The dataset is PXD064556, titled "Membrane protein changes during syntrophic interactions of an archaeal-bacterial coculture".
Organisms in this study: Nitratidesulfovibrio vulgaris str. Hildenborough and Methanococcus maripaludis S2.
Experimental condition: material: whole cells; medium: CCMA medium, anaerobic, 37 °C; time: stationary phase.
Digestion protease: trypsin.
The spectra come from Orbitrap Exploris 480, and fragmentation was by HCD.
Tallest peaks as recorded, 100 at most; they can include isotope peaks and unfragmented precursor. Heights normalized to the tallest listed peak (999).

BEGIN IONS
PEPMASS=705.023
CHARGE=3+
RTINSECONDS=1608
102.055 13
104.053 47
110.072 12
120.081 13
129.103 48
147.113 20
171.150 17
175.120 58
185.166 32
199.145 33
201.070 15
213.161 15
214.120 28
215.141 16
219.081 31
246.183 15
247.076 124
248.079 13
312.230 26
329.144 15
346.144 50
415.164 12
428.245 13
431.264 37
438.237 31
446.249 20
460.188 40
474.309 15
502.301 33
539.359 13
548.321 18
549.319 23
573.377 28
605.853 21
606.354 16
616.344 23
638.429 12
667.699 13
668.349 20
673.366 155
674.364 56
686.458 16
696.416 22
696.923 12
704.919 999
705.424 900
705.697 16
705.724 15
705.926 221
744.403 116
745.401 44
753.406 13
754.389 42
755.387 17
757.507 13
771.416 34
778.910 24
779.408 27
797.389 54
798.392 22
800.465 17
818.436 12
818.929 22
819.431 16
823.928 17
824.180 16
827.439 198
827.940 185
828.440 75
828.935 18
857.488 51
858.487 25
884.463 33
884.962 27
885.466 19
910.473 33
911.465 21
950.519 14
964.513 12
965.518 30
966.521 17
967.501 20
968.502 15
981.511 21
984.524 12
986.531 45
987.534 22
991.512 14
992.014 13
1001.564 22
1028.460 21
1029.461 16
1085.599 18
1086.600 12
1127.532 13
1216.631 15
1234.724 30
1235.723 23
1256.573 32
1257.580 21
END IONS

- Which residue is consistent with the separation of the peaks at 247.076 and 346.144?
  The observed gap, 99.068, agrees with the residue mass of valine (V), 99.068.

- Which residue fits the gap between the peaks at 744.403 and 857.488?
  Observed difference: 113.085. Matching residue: leucine or isoleucine (L/I). Residue mass: 113.084.

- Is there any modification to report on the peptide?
  The answer is no.

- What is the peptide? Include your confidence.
  MDVNPPDKMVELAGNAGQVK - 99%

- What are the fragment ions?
  102.055: imm. E, 104.053: imm. M, 129.103: y1-H2O, 147.113: y1, 214.120: int(VN), 219.081: a2, 246.183: y2, 247.076: b2, 248.079: b2 13C, 346.144: b3, 431.264: y4, 438.237: int(PPDK), 460.188: b4, 502.301: y5, 616.344: y6, 668.349: int(PPDKMV), 673.366: y7, 674.364: y7 13C, 744.403: y8, 745.401: y8 13C, 778.910: y15²⁺, 779.408: y15²⁺ 13C, 818.436: y16-H2O²⁺, 818.929: y16-NH3²⁺, 819.431: y16-NH3²⁺ 13C, 827.439: y16²⁺, 827.940: y16²⁺ 13C, 828.440: y16²⁺ 13C2, 828.935: y16²⁺ 13C3, 857.488: y9, 858.487: y9 13C, 884.463: y17²⁺, 884.962: y17²⁺ 13C, 885.466: y17²⁺ 13C2, 986.531: y10, 987.534: y10 13C, 991.512: y19²⁺, 992.014: y19²⁺ 13C, 1028.460: b9, 1029.461: b9 13C, 1085.599: y11, 1086.600: y11 13C, 1127.532: b10, 1216.631: y12, 1256.573: b11, 1257.580: b11 13C

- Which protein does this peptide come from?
  Formate transporter (fdhC, Q6LXP8, Methanococcus maripaludis), residues 1 to 20.

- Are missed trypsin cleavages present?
  Cleavage was missed after K8, for a total of 1.